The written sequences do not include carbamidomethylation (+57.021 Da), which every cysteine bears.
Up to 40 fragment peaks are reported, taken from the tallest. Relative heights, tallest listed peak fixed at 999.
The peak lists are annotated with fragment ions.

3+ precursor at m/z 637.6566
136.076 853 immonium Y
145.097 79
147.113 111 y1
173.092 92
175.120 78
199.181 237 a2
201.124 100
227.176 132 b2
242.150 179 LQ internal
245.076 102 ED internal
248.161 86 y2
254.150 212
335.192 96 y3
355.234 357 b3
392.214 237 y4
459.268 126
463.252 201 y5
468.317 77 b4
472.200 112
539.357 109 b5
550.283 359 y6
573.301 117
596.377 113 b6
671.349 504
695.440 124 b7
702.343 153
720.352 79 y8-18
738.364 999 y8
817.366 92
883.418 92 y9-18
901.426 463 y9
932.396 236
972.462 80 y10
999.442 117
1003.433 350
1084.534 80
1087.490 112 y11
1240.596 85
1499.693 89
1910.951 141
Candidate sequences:
#1 LLQLAGVEDAYTSSAGSTK 90%
Molecular formula: C82H135N21O31
Calculated mass: 1909.9633 Da
Precursor mass error: -8.0 ppm
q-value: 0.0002
Protein match: Small ribosomal subunit protein uS5 (BJF96_g712, A0A2J8FMG1)
Protein positions: 195-213
Species: Verticillium dahliae
Precursor neutral mass: 1909.948 Da
Stretches of unproven order: T12-S13

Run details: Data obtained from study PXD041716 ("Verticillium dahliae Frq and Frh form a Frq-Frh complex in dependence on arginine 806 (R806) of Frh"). Sample species: Verticillium dahliae JR2. Experimental condition: strain: JR2; material: mycelium; medium: simulated xylem medium; time: 2 days; extract: GFP pull-down eluate. Digested with trypsin. Instrument for these spectra: Q Exactive HF. The peak lists were processed by MaxQuant, which moves fragments of known charge to their 1+ m/z.